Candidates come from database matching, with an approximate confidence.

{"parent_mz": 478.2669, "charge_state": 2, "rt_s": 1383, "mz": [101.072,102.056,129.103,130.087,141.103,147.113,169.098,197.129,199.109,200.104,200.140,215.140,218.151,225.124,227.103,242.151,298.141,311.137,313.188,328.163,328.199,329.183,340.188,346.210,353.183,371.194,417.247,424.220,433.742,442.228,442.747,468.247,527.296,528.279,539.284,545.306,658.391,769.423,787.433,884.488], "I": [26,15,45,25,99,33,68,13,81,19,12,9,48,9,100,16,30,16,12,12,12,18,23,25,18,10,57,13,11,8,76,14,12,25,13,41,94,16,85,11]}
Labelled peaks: 101.072 immonium Q; 102.056 immonium E; 129.103 y1-H2O+; 130.087 y1-NH3+; 141.103 a2+; 147.113 y1+; 169.098 b2+; 199.109 internal-PE-CO; 200.104 internal-QA; 200.140 y2-H2O+; 218.151 y2+; 227.103 internal-PE; 242.151 internal-LQ; 298.141 b3+; 313.188 internal-LQA; 328.163 internal-QAQ; 328.199 y3-H2O+; 329.183 y3-NH3+; 340.188 internal-PEL; 346.210 y3+; 353.183 internal-ELQ-H2O; 371.194 internal-ELQ; 417.247 y4+; 433.742 y8-H2O++; 442.228 internal-ELQA; 442.747 y8++; 468.247 internal-PELQ; 528.279 y5-NH3+; 539.284 b5+; 545.306 y5+; 658.391 y6+; 769.423 y7-H2O+; 787.433 y7+; 884.488 y8+
Possible peptides:
1) APELQAQAK 99%
Elemental formula: C41H70N12O14
Calculated monoisotopic mass: 954.5134 Da
Backbone bonds with an ion: 8 of 8
Protein: Apolipoprotein A-II (APOA2, P83704)
Position in protein: 31-39
Measured neutral mass: 954.519 Da
Residues whose order the peaks leave open: none

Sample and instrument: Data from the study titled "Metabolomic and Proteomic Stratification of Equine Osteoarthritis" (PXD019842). Derived from Equus caballus. Protein digestion was performed with trypsin. Measured on Q Exactive.